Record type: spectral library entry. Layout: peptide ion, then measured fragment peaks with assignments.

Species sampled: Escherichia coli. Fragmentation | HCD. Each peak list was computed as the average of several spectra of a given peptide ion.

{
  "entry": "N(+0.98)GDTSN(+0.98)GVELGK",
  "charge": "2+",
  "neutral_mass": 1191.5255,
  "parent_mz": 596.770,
  "peakList": {"101.071": 12, "102.055": [8, "immonium E"], "110.072": 46, "120.081": 12, "127.050": 30, "129.102": [83, "y1-H2O"], "130.086": [29, "y1-NH3"], "136.076": 29, "143.118": 9, "144.065": 9, "145.061": [48, "a2"], "147.113": [49, "y1"], "157.097": [9, "internal GV"], "171.076": [25, "internal TS-H2O"], "173.055": [91, "b2"], "173.128": 13, "175.119": 26, "183.113": 8, "185.092": 10, "186.123": [21, "y2-H2O"], "187.107": [8, "y2-NH3"], "189.087": [27, "internal TS"], "198.087": 19, "199.071": [19, "internal DT-H2O"], "201.123": [17, "internal VE-CO"], "204.134": [100, "y2"], "215.139": 9, "216.098": 20, "217.082": [32, "internal DT"], "226.118": 14, "229.118": [27, "internal VE"], "242.077": 13, "244.129": 7, "256.092": [8, "internal GDT-H2O"], "260.087": [7, "a3"], "270.072": [11, "b3-H2O"], "272.124": [8, "internal N(+0.98)GV"], "274.103": [10, "internal GDT"], "286.139": [9, "internal GVE"], "288.082": [78, "b3"], "313.150": 7, "317.218": [71, "y3"], "325.114": 12, "331.160": 8, "343.124": 13, "355.160": 8, "371.119": [24, "b4-H2O"], "389.130": [26, "b4"], "401.167": [15, "internal N(+0.98)GVE"], "428.250": [21, "y4-H2O"], "440.140": 13, "446.261": [40, "y4"], "458.151": [11, "b5-H2O"], "470.187": 11, "488.198": 9, "501.740": [8, "y10-H2O²⁺"], "545.328": [10, "y5"], "602.352": [45, "y6"], "700.354": [7, "y7-NH3"], "717.377": [80, "y7"], "786.397": [12, "y8-H2O"], "804.409": [91, "y8"], "905.456": [32, "y9"], "1020.480": [9, "y10"]}
}
How sure: confident

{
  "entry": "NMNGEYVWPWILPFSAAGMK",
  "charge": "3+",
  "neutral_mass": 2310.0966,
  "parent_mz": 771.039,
  "peakList": {"159.092": [55, "immonium W"], "169.134": 17, "170.093": 9, "175.120": 11, "183.150": 10, "185.166": 10, "197.129": 15, "202.083": 25, "203.103": 7, "211.145": 10, "212.104": [15, "internal SAA-H2O"], "215.140": 10, "217.134": 10, "218.097": [9, "a2"], "220.145": 15, "227.104": 7, "229.156": 39, "230.115": [11, "internal SAA"], "244.130": 9, "246.091": [11, "b2"], "256.146": 24, "263.140": 10, "285.144": 9, "300.156": 27, "305.235": 16, "333.229": 57, "335.176": [8, "y3"], "344.183": 10, "360.193": 9, "397.224": [22, "internal PWI"], "404.706": [16, "y8²⁺"], "406.213": [10, "y4"], "439.294": 18, "477.249": [7, "y5"], "543.367": 23, "564.283": [18, "y6"], "583.325": 10, "613.368": 10, "638.352": 10, "657.841": 8, "666.022": 12, "711.350": [11, "y7"], "752.380": 8, "791.302": [9, "b7-NH3"], "808.408": [100, "y8"], "872.902": 14, "873.406": 22, "917.466": 8, "918.461": 8, "921.491": [38, "y9"], "950.003": 14, "976.522": 14, "977.378": [11, "b8-NH3"], "994.406": [11, "b8"], "998.528": 13, "1031.541": 10, "1032.604": 11, "1034.577": [23, "y10"], "1034.990": 10, "1035.562": 13, "1091.467": [8, "b9"], "1220.653": [8, "y11"], "1230.664": 8, "1317.705": [18, "y12"]}
}
How sure: confident

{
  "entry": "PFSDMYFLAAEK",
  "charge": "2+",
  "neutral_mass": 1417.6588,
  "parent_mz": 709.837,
  "peakList": {"102.055": [4, "immonium E"], "104.053": [3, "immonium M"], "104.071": 4, "110.072": 6, "120.081": [33, "immonium F"], "124.474": 7, "124.499": 9, "124.506": 9, "124.513": 11, "124.521": 18, "124.529": 24, "124.539": 20, "124.549": 20, "124.566": 18, "124.577": 13, "124.583": 7, "129.102": [11, "y1-H2O"], "130.065": 6, "130.086": [10, "y1-NH3"], "136.076": [11, "immonium Y"], "143.118": 3, "147.113": [15, "y1"], "159.092": 23, "175.108": 6, "175.119": 7, "197.128": 4, "199.107": 4, "201.087": [4, "internal AE"], "211.144": 3, "217.133": [100, "a2"], "227.102": 7, "235.107": [4, "internal FS"], "240.134": 3, "245.128": [28, "b2"], "258.144": [10, "y2-H2O"], "269.124": 3, "276.155": [9, "y2"], "298.139": 6, "301.776": 21, "301.797": 7, "332.160": [9, "b3"], "334.107": [4, "internal SDM"], "347.192": [15, "y3"], "350.134": [4, "internal FSD"], "410.137": [3, "internal DMY"], "418.229": [22, "y4"], "429.177": [4, "b4-H2O"], "442.178": [3, "internal MYF"], "447.187": [16, "b4"], "497.169": [4, "internal SDMY"], "502.229": 4, "531.312": [13, "y5"], "608.316": 3, "678.381": [12, "y6"], "737.356": 6, "756.424": 9, "828.358": 3, "841.444": [10, "y7"], "850.441": 4, "888.359": [3, "b7"], "972.483": [7, "y8"], "1087.509": [6, "y9"], "1174.544": [28, "y10"], "1321.612": [11, "y11"]}
}
How sure: confident

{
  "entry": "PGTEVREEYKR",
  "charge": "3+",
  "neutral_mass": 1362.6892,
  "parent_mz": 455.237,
  "peakList": {"101.070": 4, "102.054": [4, "immonium E"], "110.071": 6, "112.086": [2, "immonium R-NH3"], "113.070": 1, "115.086": 5, "127.086": [6, "a2"], "129.065": 2, "129.102": 13, "130.085": 3, "136.075": [3, "immonium Y"], "141.065": [1, "internal GT-H2O"], "141.102": 5, "143.081": 4, "143.117": 1, "147.112": 4, "155.081": [8, "b2"], "157.133": 2, "158.091": [2, "y1-NH3"], "159.075": [2, "internal GT"], "169.133": 3, "173.127": 1, "175.118": [20, "y1"], "183.077": 4, "183.112": 1, "195.075": 4, "201.122": 2, "256.128": [2, "b3"], "270.107": 1, "272.171": 4, "303.212": [1, "y2"], "385.170": [2, "b4"], "394.214": 3, "418.231": 4, "432.220": [1, "y6-NH3²⁺"], "440.734": [2, "y6²⁺"], "444.223": 2, "449.233": [11, "parent-H2O³⁺"], "466.278": [2, "y3"], "481.756": [2, "y7-NH3²⁺"], "490.270": [18, "y7²⁺"], "503.761": 4, "554.791": [5, "y8²⁺"], "561.272": 5, "566.266": 2, "595.310": [2, "y4"], "596.803": [2, "y9-NH3²⁺"], "603.808": 1, "605.315": [20, "y9²⁺"], "611.814": 2, "616.307": 2, "617.813": 3, "624.819": [11, "y10-H2O²⁺"], "625.315": [12, "y10-NH3²⁺"], "633.825": [100, "y10²⁺"], "647.822": 1, "666.311": 2, "667.315": 4, "702.385": 2, "715.384": 3, "724.362": [2, "y5"], "766.383": 3, "801.373": 2, "1092.532": 5}
}
How sure: confident